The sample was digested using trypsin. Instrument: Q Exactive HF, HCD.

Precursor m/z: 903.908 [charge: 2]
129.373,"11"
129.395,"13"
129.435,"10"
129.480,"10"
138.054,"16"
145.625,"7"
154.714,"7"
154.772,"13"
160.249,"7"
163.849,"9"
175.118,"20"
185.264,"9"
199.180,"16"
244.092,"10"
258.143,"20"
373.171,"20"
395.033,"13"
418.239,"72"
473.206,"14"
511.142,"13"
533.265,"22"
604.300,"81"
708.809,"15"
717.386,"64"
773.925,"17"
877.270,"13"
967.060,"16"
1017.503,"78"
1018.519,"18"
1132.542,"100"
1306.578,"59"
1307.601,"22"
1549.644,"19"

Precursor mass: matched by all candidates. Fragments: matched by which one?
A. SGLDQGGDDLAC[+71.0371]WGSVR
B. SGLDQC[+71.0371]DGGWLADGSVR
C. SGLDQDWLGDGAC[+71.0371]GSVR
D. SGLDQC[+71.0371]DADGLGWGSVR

B

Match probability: 99%
Interpreted peaks: y1 175.118 | int(DQ) 244.092 | b3 258.143 | b4 373.171 | y4 418.239 | y5 533.265 | y6 604.300 | y13-H2O 2+ 708.809 | y7 717.386 | y10 1017.503 | y11 1132.542 | y12 1306.578